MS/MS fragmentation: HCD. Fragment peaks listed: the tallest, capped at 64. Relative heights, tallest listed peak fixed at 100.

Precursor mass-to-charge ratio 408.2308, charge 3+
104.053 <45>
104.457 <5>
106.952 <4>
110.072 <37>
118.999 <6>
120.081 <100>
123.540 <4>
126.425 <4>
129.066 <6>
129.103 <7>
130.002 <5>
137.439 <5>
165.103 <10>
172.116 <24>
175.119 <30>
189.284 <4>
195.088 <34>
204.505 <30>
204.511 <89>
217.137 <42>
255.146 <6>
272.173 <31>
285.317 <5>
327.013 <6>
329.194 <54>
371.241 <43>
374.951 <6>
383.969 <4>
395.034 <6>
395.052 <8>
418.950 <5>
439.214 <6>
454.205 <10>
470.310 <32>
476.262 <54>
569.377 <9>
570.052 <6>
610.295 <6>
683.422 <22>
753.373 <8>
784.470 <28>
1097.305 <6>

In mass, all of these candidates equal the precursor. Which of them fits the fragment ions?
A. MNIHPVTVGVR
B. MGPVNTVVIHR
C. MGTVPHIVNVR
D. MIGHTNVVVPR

Which one? D, MIGHTNVVVPR. Count of matched b and y ions: 1 for A, 1 for B, 1 for C and 10 for D.

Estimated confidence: firm
Fragment annotation: 104.05 M immonium | 110.07 H immonium | 175.12 y1 | 195.09 int GH | 217.14 a2 | 255.15 y2-NH3 | 272.17 y2 | 371.24 y3 | 439.21 b4 | 470.31 y4 | 476.26 b9²⁺ | 569.38 y5 | 683.42 y6 | 753.37 b7 | 784.47 y7